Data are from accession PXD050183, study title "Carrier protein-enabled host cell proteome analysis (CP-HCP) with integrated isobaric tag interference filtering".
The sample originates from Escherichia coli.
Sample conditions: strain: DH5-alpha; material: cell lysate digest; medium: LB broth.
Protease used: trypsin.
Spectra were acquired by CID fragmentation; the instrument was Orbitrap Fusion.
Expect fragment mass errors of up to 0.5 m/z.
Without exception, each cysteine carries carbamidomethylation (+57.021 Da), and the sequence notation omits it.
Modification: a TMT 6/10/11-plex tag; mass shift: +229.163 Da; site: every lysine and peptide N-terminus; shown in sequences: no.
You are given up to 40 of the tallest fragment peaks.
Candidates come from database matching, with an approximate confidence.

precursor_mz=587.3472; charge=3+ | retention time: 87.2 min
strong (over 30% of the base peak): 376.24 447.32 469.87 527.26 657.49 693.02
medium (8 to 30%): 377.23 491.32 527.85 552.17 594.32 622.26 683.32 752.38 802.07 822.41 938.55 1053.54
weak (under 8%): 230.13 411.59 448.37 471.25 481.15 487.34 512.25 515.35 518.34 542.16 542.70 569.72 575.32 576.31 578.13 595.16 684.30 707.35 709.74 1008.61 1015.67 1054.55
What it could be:
- SPQPLWDIFAK [0.99]
Calculated mass: 1759.0074 Da; Precursor error: +7.0 ppm; Backbone bonds with an ion: 7 of 10; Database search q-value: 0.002; Protein match: Cytosol non-specific dipeptidase (pepD, P15288); Location: 8-18; Protein's organism: Escherichia coli; Observed mass: 1759.020 Da; Order not fixed by the main ion series: S1-Q3, P4-L5
Ion assignments:
b10²⁺ 693.02
b9²⁺ 657.49
b6²⁺ 469.87
y1 376.24
y2 447.32
b7²⁺ 527.26
y3 594.32
b7 1053.54
b4-NH3 622.26
b6 938.55
y1 iso1 377.23
b5 752.38
y5 822.41
y3 iso1 595.16
b3 542.16
b7 iso1 1054.55
y3-H2O 576.31
y4 707.35
y2 iso1 448.37
y6 1008.61
b7-H2O²⁺ 518.34
y5²⁺ 411.59